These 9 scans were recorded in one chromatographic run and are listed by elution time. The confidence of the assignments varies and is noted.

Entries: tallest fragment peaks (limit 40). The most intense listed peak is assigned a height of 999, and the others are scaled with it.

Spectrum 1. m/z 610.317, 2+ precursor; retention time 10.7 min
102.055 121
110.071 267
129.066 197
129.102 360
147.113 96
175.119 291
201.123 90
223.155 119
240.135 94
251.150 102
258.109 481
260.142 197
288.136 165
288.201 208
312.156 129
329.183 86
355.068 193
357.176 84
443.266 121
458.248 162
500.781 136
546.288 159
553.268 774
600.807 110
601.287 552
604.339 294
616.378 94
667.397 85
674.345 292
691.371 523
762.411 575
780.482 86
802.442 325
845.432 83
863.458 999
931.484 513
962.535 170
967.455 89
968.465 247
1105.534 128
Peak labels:
- y1 +R, 175.119
- y6, 604.339
- y7 +S, 691.371
- y8 +A, 762.411
- y9 +T, 863.458
- y10 +V, 962.535
- y11^2+ +E, 546.288
- b2 +AG, 129.066
- b3 +E, 258.109
- b4 +V, 357.176
- y7-17, 674.345
- a4, 329.183
- internal-VT, 201.123
- immonium E, 102.055
Peptide matches:
* AGEVTASGTVTAR: 0.99
Monoisotopic mass: 1218.6204 Da
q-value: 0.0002
Source protein: TPR repeat-containing protein (Amuc_1776, B2UMN8)
Taxon: Akkermansia muciniphila
Precursor neutral mass: 1218.619 Da
Residues whose order the peaks leave open: A1-G2, G8-A12

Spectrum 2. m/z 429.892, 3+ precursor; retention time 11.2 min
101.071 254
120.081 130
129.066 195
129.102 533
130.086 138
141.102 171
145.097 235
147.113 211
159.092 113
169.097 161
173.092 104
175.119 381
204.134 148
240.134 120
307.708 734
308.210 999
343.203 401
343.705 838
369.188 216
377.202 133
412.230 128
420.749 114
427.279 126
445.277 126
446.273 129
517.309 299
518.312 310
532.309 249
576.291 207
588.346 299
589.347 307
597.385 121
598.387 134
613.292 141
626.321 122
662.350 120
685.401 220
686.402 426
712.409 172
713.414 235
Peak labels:
- y1 +K, 147.113
- y3 +TE, 377.202
- y5 +WV, 662.350
- b3 +RPD, 369.188
- b5 +EK, 626.321
- y1-18, 129.102
- y1-17, 130.086
- immonium W, 159.092
Peptide matches:
* RPDEKWVTEK: 0.90
Monoisotopic mass: 1286.6619 Da
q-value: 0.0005
Source protein: GTP cyclohydrolase FolE2 (folE2, B2ULP4)
Taxon: Akkermansia muciniphila
Precursor neutral mass: 1286.654 Da
Residues whose order the peaks leave open: R1-D3, E4-K5, W6-V7, T8-E9
Apparently also in the isolation window: TAPAAALSR, charge 2, m/z 429.25; its peaks: b2 173.092, y1 175.119, y4 446.273, y5 517.309, y6 588.346, y7 685.401

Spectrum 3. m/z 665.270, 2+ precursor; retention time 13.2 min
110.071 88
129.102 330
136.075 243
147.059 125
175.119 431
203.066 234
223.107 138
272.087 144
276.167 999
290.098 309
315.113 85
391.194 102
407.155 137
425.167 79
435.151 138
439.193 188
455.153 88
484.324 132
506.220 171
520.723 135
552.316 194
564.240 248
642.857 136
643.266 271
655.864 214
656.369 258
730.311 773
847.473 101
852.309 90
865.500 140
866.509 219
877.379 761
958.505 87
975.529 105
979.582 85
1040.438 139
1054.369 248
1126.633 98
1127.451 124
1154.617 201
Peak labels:
- y1 +R, 175.119
- y2 +T, 276.167
- y3 +D, 391.194
- y4 +D, 506.220
- y6 +SH, 730.311
- y7 +F, 877.379
- y7^2+, 439.193
- y8 +Y, 1040.438
- y8^2+, 520.723
- y9^2+ +S, 564.240
- b2 +SD, 203.066
- b3 +S, 290.098
- b9, 1054.369
- b3-18, 272.087
- b4-18, 435.151
- internal-SHDD, 455.153
- immonium H, 110.071
- immonium Y, 136.075
Peptide matches:
* SDSYFSHDDTR: 0.99
Monoisotopic mass: 1328.5269 Da
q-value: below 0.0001
Source protein: Meso-diaminopimelate D-dehydrogenase (Amuc_0581, B2UPE1)
Taxon: Akkermansia muciniphila
Precursor neutral mass: 1328.525 Da
Residues whose order the peaks leave open: S1-D2, S6-H7

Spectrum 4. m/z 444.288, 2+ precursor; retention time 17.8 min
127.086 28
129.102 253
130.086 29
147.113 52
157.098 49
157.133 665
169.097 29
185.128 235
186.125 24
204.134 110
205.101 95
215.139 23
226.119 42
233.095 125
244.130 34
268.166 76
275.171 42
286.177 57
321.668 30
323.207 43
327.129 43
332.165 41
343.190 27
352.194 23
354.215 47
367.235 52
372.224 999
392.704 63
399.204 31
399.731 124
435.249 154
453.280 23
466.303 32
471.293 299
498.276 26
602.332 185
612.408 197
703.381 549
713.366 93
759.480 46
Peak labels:
- y1 +K, 147.113
- y6, 612.408
- y7 +F, 759.480
- y1-18, 129.102
- y1-17, 130.086
Peptide matches:
* KFPAVVVK: 0.90
Monoisotopic mass: 886.5640 Da
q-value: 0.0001
Source protein: Aminomethyltransferase (gcvT, B2UNH2)
Taxon: Akkermansia muciniphila
Precursor neutral mass: 886.561 Da
Residues whose order the peaks leave open: P3-V7
Apparently also in the isolation window: ALTMVPAGK, charge 2, m/z 444.26; its peaks: b2 185.128, y2 204.134, y3 275.171, b3 286.177, y4 372.224, y5 471.293, y6 602.332, y7 703.381

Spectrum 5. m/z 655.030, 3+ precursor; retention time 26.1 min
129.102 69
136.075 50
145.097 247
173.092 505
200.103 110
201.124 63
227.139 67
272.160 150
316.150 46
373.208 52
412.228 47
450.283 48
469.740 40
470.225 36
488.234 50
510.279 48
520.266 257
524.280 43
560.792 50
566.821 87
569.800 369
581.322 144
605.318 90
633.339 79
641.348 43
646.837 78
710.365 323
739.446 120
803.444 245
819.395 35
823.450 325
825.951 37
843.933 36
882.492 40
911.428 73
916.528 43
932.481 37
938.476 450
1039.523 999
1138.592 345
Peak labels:
- y5, 633.339
- y7 +GL, 803.444
- y8 +I, 916.528
- y14^2+, 825.951
- y15^2+ +L, 882.492
- b2 +AQ, 200.103
- b9^2+, 524.280
- y7-64, 739.446
- immonium Y, 136.075
Peptide matches:
* AQLKAEKDYIGLTM(ox)LPR: 0.90
Monoisotopic mass: 1962.0608 Da
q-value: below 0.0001
Source protein: Small ribosomal subunit protein uS14 (rpsN, B2UP25)
Taxon: Akkermansia muciniphila
Precursor neutral mass: 1962.068 Da
Residues whose order the peaks leave open: A1-Q2, K4-Y9, G11-L12, T13-R17

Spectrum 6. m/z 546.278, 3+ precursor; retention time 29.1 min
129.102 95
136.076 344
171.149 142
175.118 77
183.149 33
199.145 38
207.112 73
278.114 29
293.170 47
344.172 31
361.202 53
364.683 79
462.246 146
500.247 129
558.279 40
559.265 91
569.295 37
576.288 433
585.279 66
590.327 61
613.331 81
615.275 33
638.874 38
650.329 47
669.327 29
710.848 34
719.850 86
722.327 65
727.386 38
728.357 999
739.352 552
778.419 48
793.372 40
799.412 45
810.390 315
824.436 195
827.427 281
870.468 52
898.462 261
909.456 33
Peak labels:
- y1 +R, 175.118
- y2 +W, 361.202
- y3 +T, 462.246
- y4 +N, 576.288
- y5 +Y, 739.352
- y6 +A, 810.390
- y7 +V, 909.456
- b4, 500.247
- b5 +L, 613.331
- b6 +D, 728.357
- b6^2+, 364.683
- b7 +V, 827.427
- b8 +A, 898.462
- y2-17, 344.172
- y4-18, 558.279
- y4-17, 559.265
- y5-17, 722.327
- a8, 870.468
- internal-YN, 278.114
- immonium Y, 136.076
Peptide matches:
* LRDDLDVAYNTWR: 0.90
Monoisotopic mass: 1635.8005 Da
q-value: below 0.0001
Source protein: Uncharacterized protein (Amuc_0520, B2UNY8)
Taxon: Akkermansia muciniphila
Precursor neutral mass: 1635.812 Da
Residues whose order the peaks leave open: L1-D4

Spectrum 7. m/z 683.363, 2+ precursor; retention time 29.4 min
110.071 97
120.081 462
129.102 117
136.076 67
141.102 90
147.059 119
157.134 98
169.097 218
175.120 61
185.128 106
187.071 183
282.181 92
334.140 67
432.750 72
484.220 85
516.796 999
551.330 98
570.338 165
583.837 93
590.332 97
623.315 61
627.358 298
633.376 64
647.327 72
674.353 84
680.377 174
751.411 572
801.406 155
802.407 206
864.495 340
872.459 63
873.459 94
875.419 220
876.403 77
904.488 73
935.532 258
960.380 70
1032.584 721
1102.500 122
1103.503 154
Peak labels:
- y4, 551.330
- y5 +E, 680.377
- y6 +A, 751.411
- y7 +I, 864.495
- y7^2+, 432.750
- y8 +A, 935.532
- y9 +P, 1032.584
- y9^2+, 516.796
- y10^2+ +F, 590.332
- b2 +EG, 187.071
- b3 +F, 334.140
- y1-18, 129.102
- b5-18, 484.220
- p-18^2+, 674.353
- internal-PA-28, 141.102
- internal-AI-28, 157.134
- internal-PA, 169.097
- internal-AI, 185.128
- internal-PAI, 282.181
- immonium F, 120.081
Peptide matches:
* EGFPAIAETFRK: 0.99
Monoisotopic mass: 1364.7089 Da
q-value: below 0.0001
Source protein: Rubrerythrin (Amuc_2072, B2UPB0)
Taxon: Akkermansia muciniphila
Precursor neutral mass: 1364.711 Da
Residues whose order the peaks leave open: E1-G2, T9-K12

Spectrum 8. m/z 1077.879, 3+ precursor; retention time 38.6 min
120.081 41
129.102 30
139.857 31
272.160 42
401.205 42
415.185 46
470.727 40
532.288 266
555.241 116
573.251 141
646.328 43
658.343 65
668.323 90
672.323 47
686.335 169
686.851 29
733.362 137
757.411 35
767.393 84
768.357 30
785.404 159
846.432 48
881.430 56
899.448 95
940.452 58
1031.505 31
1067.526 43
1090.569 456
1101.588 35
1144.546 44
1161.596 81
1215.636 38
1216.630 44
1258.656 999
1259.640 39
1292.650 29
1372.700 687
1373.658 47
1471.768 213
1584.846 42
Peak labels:
- y12, 1101.588
- y13 +N, 1215.636
- b6, 646.328
- b11, 1144.546
- b16^2+, 881.430
- y1-18, 129.102
- b8-17^2+, 415.185
- immonium F, 120.081
- y13 iso1, 1216.630
Peptide matches:
* RASETTAENALFNENLAALNANDASGAAALIK: 0.60
Precursor neutral mass: 3230.615 Da

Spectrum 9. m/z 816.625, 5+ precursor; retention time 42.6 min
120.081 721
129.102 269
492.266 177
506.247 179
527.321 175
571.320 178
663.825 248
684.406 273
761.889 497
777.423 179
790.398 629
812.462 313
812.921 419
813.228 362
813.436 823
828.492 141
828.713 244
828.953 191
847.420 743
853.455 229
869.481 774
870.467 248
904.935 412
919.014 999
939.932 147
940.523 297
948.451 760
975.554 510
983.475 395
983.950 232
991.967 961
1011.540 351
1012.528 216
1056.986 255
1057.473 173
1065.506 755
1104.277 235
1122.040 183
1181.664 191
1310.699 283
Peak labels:
- y11^2+, 663.825
- y13^2+ +PV, 761.889
- y14^2+ +G, 790.398
- y15^2+ +N, 847.420
- y16^2+ +D, 904.935
- y17^2+ +S, 948.451
- y18^2+ +S, 991.967
- y19^2+ +F, 1065.506
- y20^2+ +I, 1122.040
- b5, 571.320
- b6 +L, 684.406
- b7 +Q, 812.462
- b8 +Q, 940.523
- b11 +AGL, 1181.664
- b12 +E, 1310.699
- b14^2+ +KD, 777.423
- b16^2+ +AL, 869.481
- b17^2+ +V, 919.014
- b18^2+ +I, 975.554
- y17-17^2+, 939.932
- y19-17^2+, 1056.986
- p-17^5+, 813.228
- immonium F, 120.081
- p-17^5+ iso1, 813.436
Peptide matches:
* RITEALQQAGLEKDALVIFSSDNGPVLDDGYRDFAVR: 0.99
Monoisotopic mass: 4078.0760 Da
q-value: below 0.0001
Source protein: Sulfatase (Amuc_0121, B2ULS2)
Taxon: Akkermansia muciniphila
Precursor neutral mass: 4078.089 Da
Residues whose order the peaks leave open: R1-A5, A9-L11, K13-D14, A15-L16, P25-V26, L27-R37

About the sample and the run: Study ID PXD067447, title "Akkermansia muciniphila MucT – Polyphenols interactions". The analysed material came from Akkermansia muciniphila ATCC BAA-835. The sample: strain: MucT (ATCC BAA-835); material: cells; medium: basal medium; treatment: vehicle control; time: 12 h. The protease here was trypsin. Run on Orbitrap Exploris 480, fragmented with HCD.